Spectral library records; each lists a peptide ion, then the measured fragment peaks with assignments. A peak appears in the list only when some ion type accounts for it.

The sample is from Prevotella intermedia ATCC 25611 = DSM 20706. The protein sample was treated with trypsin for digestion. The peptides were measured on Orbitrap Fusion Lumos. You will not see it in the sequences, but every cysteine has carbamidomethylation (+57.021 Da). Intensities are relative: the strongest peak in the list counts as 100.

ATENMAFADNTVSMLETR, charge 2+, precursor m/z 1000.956
155.081,7 [b2-H2O]|173.092,11 [b2]|175.119,13 [y1]|226.082,7 [internal EN-H2O]|231.097,7 [internal TE]|244.092,14 [internal EN]|246.090,12 [internal NM]|276.166,33 [y2]|284.124,10 [b3-H2O]|317.128,12 [internal NMA]|
345.140,13 [internal TEN]|357.122,8 [internal ENM-H2O]|375.133,7 [internal ENM]|405.209,13 [y3]|416.177,11 [b4]|518.293,11 [y4]|530.193,6 [b5-NH3]|547.218,17 [b5]|600.245,7 [b6-H2O]|601.230,8 [b6-NH3]|
649.333,8 [y5]|736.365,38 [y6]|835.434,17 [y7]|936.481,13 [y8]|1033.501,6 [y9-NH3]|1050.524,56 [y9]|1148.529,6 [y10-NH3]|1165.550,50 [y10]|1219.565,7 [y11-NH3]|1236.588,94 [y11]|
1366.632,10 [y12-NH3]|1383.656,100 [y12]|1454.693,73 [y13]|1585.731,12 [y14]
Conf.: very high

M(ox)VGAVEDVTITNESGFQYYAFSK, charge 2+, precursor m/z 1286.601
129.102,25 [y1-H2O]|136.075,15 [imm Y]|147.113,21 [y1]|171.113,19 [internal AV]|219.116,55 [a2]|228.134,32 [internal VGA]|234.145,32 [y2]|240.134,16 [b3-CH4SO]|247.111,71 [b2]|304.133,82 [b3]|
311.172,33 [b4-CH4SO]|347.175,17 [a4]|375.170,100 [b4]|381.214,44 [y3]|410.240,16 [b5-CH4SO]|446.243,22 [a5]|452.251,44 [y4]|474.239,38 [b5]|539.283,17 [b6-CH4SO]|615.314,51 [y5]|
654.308,18 [b7-CH4SO]|718.310,27 [b7]|753.378,15 [b8-CH4SO]|778.378,48 [y6]|817.375,14 [b8]|906.436,26 [y7]|1110.527,20 [y9]|1197.560,36 [y10]|1326.605,15 [y11]|1440.653,20 [y12]|
1541.690,54 [y13]|1654.778,14 [y14]|1655.777,16 [y14+i]|1755.819,26 [y15]
Conf.: very high

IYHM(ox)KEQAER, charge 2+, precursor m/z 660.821
110.071,31 [imm H]|136.075,11 [imm Y]|175.118,27 [y1]|249.160,20 [a2]|285.102,8 [internal HM(ox)]|301.128,8 [internal YH]|414.214,41 [b3]|490.749,82 [y8-CH4SO²⁺]|497.250,6 [b4-CH4SO]|503.258,13 [y4]|
522.748,73 [y8²⁺]|572.279,32 [y9-CH4SO²⁺]|604.280,38 [y9²⁺]|628.823,100 [precursor-CH4SO²⁺]|632.300,30 [y5]|760.396,54 [y6]|843.431,60 [y7-CH4SO]|907.430,38 [y7]|980.492,29 [y8-CH4SO]|1044.486,13 [y8]
Conf.: very high

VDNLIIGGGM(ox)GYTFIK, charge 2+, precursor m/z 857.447
147.112,9 [y1]|199.180,7 [internal LI-CO]|200.139,14 [internal NL-CO]|215.102,14 [b2]|227.175,5 [internal LI]|228.134,15 [internal NL]|230.077,17 [internal DN]|260.197,8 [y2]|329.145,100 [b3]|341.218,13 [internal NLI]|
343.161,38 [internal DNL]|407.265,12 [y3]|414.234,45 [a4]|425.203,6 [b4-NH3]|442.229,63 [b4]|456.245,21 [internal DNLI]|508.312,18 [y4]|527.319,11 [a5]|538.287,8 [b5-NH3]|555.313,19 [b5]|
728.398,9 [y6]|925.477,13 [y9-CH4SO]|982.498,63 [y10-CH4SO]|989.475,13 [y9]|1046.497,58 [y10]|1095.582,61 [y11-CH4SO]|1159.580,57 [y11]|1208.666,16 [y12-CH4SO]|1272.664,16 [y12]
Conf.: very high